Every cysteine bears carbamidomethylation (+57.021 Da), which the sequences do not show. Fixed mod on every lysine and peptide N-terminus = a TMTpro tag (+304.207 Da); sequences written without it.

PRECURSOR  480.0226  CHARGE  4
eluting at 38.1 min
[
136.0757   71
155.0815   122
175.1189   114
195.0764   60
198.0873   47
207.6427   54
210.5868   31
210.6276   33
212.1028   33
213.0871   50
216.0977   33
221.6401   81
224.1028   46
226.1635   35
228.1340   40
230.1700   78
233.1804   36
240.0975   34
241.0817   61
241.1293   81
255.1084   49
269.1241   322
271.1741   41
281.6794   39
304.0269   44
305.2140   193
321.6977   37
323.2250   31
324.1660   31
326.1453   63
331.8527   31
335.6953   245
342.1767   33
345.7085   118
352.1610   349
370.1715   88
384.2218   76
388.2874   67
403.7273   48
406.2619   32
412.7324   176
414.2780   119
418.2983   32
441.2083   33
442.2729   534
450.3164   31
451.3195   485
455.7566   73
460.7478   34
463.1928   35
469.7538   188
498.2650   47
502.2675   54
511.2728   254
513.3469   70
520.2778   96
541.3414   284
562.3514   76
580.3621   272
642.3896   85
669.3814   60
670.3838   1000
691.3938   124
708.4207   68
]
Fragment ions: [(451.32, "y1 +K"), (226.16, "y1(2+)"), (580.36, "y2 +E"), (708.42, "y3 +Q"), (442.27, "b1 +H"), (221.64, "b1(2+)"), (541.34, "b2 +V"), (271.17, "b2(2+)"), (670.38, "b3 +E"), (335.70, "b3(2+)"), (384.22, "b4(2+) +P"), (412.73, "b5(2+) +G"), (469.75, "b6(2+) +N"), (520.28, "b7(2+) +T"), (562.35, "y2-H2O"), (281.68, "y2-H2O(2+)"), (691.39, "y3-NH3"), (345.71, "y3-H2O(2+)"), (403.73, "b5-H2O(2+)"), (460.75, "b6-H2O(2+)"), (511.27, "b7-H2O(2+)"), (414.28, "a1"), (513.35, "a2"), (642.39, "a3"), (155.08, "int. PG"), (198.09, "int. NT-H2O"), (216.10, "int. NT"), (228.13, "int. VQ"), (269.12, "int. PGN"), (370.17, "int. PGNT"), (441.21, "int. PGNTA"), (305.21, "cleaved tag")]
Ranked matches: {"HVEPGNTAVQEK": 0.99}
Calculated mass: 1916.0613 Da | Error: +0.0 ppm | Intensity explained: 74% | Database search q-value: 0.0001 | Precursor neutral mass: 1916.061 Da | Order taken from the database: A8-V9

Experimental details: Sampled organism(s): Rattus norvegicus. Conditions of this sample: strain: Wistar (RjHan:WI), male; material: liver; fraction: 2. The protease used was trypsin. Fragmentation was carried out by HCD, with Q Exactive HF as the instrument.